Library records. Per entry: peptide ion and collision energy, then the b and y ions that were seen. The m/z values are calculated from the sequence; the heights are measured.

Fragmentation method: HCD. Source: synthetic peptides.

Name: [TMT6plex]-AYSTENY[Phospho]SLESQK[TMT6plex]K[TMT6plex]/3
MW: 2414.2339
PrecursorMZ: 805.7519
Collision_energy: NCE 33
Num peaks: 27
301.207 539 b1
367.270 180 y2^2
376.276 490 y1
431.300 120 y3^2
464.271 370 b2
474.816 999 y4^2
539.337 290 y5^2
551.303 200 b3
595.879 130 y6^2
639.395 210 y7^2
652.350 120 b4
733.534 110 y2
760.910 140 y8^2
781.393 380 b5
817.931 290 y9^2
861.592 100 y3
895.436 230 b6
932.977 140 y11^2
948.624 230 y4
976.493 410 y12^2
1020.490 290 b13^2
1058.024 430 y13^2
1077.667 150 y5
1190.751 70 y6
1225.498 70 b8
1338.582 80 b9
1467.624 150 b10

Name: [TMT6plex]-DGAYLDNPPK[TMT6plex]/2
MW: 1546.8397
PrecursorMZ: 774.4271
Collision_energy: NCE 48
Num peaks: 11
345.197 579 b1
376.276 829 y1
402.219 659 b2
473.256 999 b3
473.328 669 y2
570.381 360 y3
636.319 430 b4
684.424 40 y4
749.403 100 b5
864.430 290 b6
978.473 50 b7

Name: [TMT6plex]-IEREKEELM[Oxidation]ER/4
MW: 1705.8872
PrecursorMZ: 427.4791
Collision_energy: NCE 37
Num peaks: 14
175.119 999 y1
304.162 559 y2
314.703 310 b3^2
338.864 100 b6^3
343.254 250 b1
379.224 450 b4^2
381.878 100 b7^3
443.271 769 b5^2
451.197 370 y3
472.297 190 b2
507.793 340 b6^2
564.281 70 y4
572.314 450 b7^2
757.441 90 b4

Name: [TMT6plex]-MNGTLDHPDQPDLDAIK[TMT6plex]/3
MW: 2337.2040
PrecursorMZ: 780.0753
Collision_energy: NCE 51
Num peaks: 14
361.211 799 b1
376.276 999 y1
475.254 559 b2
489.360 260 y2
499.750 30 b7^2
532.275 619 b3
560.397 320 y3
633.323 779 b4
675.424 110 y4
746.407 180 b5
788.508 40 y5
861.434 779 b6
998.493 20 b7
1000.588 20 y7

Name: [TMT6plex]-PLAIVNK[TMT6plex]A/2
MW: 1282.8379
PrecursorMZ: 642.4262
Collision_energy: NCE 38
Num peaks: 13
327.223 60 b1
440.307 689 b2
447.313 270 y2
511.344 999 b3
561.356 629 y3
597.902 360 b7^2
624.428 779 b4
660.424 759 y4
723.497 410 b5
773.508 500 y5
837.540 150 b6
844.545 470 y6
957.629 150 y7

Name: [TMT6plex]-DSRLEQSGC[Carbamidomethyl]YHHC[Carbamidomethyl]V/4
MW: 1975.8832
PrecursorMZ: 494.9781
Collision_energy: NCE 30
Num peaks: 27
118.086 120 y1
276.621 60 y4^2
278.117 440 y2
294.669 90 b3^2
345.197 989 b1
351.211 30 b4^2
358.153 110 y5^2
415.176 260 y3
415.732 210 b5^2
466.679 30 y7^2
479.761 340 b6^2
510.195 80 y8^2
521.579 160 b11^3
523.277 170 b7^2
544.905 919 y13^3
551.788 729 b8^2
567.265 799 b12^3
620.609 470 b13^3
631.803 559 b9^2
713.335 300 b10^2
715.298 160 y5
773.338 60 y12^2
781.865 999 b11^2
850.394 30 b12^2
875.329 50 y6
932.350 50 y7
1425.663 40 b10

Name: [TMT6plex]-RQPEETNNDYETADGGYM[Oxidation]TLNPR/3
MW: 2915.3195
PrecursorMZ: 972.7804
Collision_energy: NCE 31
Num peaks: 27
175.119 30 y1
272.172 100 y2
370.716 50 b4^2
386.215 70 y3
386.271 60 b1
514.330 40 b2
599.804 80 b8^2
600.346 50 y5
657.318 999 b9^2
738.849 200 b10^2
803.371 539 b11^2
853.895 250 b12^2
889.413 180 b13^2
946.927 599 b14^2
967.467 300 y8
975.437 100 b15^2
1003.948 90 b16^2
1024.488 300 y9
1085.480 100 b17^2
1139.515 170 y10
1210.552 120 y11
1311.600 160 y12
1313.628 80 b9
1323.085 70 b21^2
1440.642 80 y13
1603.706 90 y14
1605.734 60 b11

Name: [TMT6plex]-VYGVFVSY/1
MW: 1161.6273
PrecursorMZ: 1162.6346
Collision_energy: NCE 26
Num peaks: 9
329.239 200 b1
492.302 210 b2
515.250 10 y4
549.323 180 b3
648.392 649 b4
795.460 769 b5
834.403 70 y7
894.529 999 b6
981.561 430 b7

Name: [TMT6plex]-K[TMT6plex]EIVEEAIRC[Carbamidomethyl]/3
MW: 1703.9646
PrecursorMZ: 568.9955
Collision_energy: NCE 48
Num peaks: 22
179.048 250 y1
294.218 180 b1^2
335.150 110 y2
358.739 999 b2^2
415.281 500 b3^2
448.234 40 y3
464.815 320 b4^2
519.271 190 y4
529.337 509 b5^2
587.428 40 b1
593.858 330 b6^2
629.376 60 b7^2
648.313 130 y5
685.918 10 b8^2
716.471 30 b2
777.356 60 y6
876.424 60 y7
928.623 20 b4
989.508 50 y8
1057.666 20 b5
1118.551 30 y9
1186.708 20 b6

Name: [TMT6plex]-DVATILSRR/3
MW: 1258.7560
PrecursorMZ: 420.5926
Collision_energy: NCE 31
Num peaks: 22
166.114 20 y2^2
175.119 500 y1
209.630 30 y3^2
266.172 120 y4^2
322.714 90 y5^2
331.220 20 y2
345.197 240 b1
373.238 70 y6^2
408.756 90 y7^2
418.252 270 y3
444.266 490 b2
458.290 470 y8^2
515.303 919 b3
531.336 310 y4
543.329 220 b8^2
616.350 999 b4
644.420 80 y5
729.434 250 b5
745.468 60 y6
816.505 40 y7
842.518 40 b6
929.551 20 b7

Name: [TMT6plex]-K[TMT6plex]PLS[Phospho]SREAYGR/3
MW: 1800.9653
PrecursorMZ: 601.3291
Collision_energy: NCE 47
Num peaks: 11
175.119 999 y1
232.140 170 y2
294.218 529 b1^2
342.744 60 b2^2
376.196 60 y6^2
395.204 160 y3
399.286 100 b3^2
419.712 300 y7^2
466.241 609 y4
587.428 549 b1
595.283 380 y5

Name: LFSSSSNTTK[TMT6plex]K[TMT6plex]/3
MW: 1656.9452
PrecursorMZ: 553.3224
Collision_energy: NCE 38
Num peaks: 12
261.160 120 b2
348.192 20 b3
367.270 40 y2^2
376.276 70 y1
417.794 90 y3^2
468.318 80 y4^2
525.340 130 y5^2
568.856 220 y6^2
612.372 290 y7^2
655.888 280 y8^2
699.404 999 y9^2
772.938 190 y10^2